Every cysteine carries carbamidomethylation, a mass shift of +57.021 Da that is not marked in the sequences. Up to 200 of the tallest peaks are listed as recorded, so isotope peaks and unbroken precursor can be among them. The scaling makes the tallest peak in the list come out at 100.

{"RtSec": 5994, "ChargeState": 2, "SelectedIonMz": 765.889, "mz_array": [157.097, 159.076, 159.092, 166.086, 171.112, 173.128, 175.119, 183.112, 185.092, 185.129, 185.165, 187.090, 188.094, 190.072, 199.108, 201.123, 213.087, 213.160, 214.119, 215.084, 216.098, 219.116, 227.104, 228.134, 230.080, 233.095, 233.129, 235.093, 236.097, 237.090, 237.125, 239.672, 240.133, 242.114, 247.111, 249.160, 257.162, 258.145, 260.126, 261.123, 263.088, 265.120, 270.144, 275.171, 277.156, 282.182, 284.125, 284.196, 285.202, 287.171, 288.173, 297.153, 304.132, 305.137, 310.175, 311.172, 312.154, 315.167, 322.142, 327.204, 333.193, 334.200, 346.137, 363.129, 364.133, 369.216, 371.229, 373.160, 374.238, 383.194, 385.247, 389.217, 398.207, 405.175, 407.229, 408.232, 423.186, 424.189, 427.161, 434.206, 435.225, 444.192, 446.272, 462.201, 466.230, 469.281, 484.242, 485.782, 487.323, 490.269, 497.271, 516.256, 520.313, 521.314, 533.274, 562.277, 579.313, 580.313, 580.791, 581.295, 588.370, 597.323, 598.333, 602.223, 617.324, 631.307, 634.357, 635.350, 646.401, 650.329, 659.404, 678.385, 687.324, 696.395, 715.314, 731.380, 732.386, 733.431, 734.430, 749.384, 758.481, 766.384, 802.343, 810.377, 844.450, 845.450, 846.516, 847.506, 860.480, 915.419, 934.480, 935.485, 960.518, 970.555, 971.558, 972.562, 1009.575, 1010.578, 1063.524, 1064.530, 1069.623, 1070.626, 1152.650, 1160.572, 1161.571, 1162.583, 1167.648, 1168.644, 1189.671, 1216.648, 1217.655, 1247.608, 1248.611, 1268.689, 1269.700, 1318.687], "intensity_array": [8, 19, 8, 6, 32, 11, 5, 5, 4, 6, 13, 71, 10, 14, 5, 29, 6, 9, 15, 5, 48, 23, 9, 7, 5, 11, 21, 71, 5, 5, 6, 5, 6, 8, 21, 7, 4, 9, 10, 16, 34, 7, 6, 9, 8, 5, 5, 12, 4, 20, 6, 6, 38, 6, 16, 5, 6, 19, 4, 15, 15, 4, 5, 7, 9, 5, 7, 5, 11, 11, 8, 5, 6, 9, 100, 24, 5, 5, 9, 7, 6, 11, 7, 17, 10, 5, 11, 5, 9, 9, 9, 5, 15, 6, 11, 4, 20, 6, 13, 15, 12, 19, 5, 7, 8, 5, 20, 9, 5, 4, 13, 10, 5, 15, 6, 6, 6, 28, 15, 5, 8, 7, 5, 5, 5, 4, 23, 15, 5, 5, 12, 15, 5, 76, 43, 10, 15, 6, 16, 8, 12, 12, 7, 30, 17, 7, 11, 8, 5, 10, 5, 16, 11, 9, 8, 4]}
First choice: MMTGTYIVNIPYK, confident
Molecular formula: C70H111N15O19S2 | Calculated mass: 1529.7622 Da | Source protein: Extra-cytoplasmic solute receptor (bug, Q1LAU8) | Order not fixed by the main ion series: G4-T5, Y12-K13
Peak identities: a2+ = 235.093; a2+ M+1 = 236.097; internal TGT-H2O = 242.114; internal TGT = 260.126; b2+ = 263.088; internal GTY-H2O = 304.132; internal GTY-H2O M+1 = 305.137; y2+ = 310.175; internal GTY = 322.142; internal IVN = 327.204; b3+ = 364.133; y3-H2O+ = 389.217; y3+ = 407.229; y3+ M+1 = 408.232; internal TGTY = 423.186; internal GTYI = 435.225; internal YIVN = 490.269; y4+ = 520.313; y4+ M+1 = 521.314; y5-NH3+ = 617.324; y5+ = 634.357; y6+ = 733.431; y6+ M+1 = 734.430; y7+ = 846.516; y8+ = 1009.575; y8+ M+1 = 1010.578; y10+ = 1167.648; y10+ M+1 = 1168.644; y11+ = 1268.689; y11+ M+1 = 1269.700
Probable co-eluting peptide: SAGVM(+15.99)VPDVATLVQK, charge 2, m/z 765.91; its peaks: b2+ = 159.076; b3+ = 216.098; y2+ = 275.171; b4+ = 315.167; y3+ = 374.238; b5+ = 462.201; y4+ = 487.323; y5+ = 588.370; y7+ = 758.481; y9+ = 970.555; y10+ = 1069.623

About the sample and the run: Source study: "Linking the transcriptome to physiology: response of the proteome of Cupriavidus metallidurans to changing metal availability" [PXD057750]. organism=Cupriavidus metallidurans CH34. The sample: medium: Tris-buffered mineral salt medium with sodium gluconate. The peptides result from digestion with trypsin. Spectra were acquired by HCD fragmentation; the instrument was Orbitrap Exploris 480.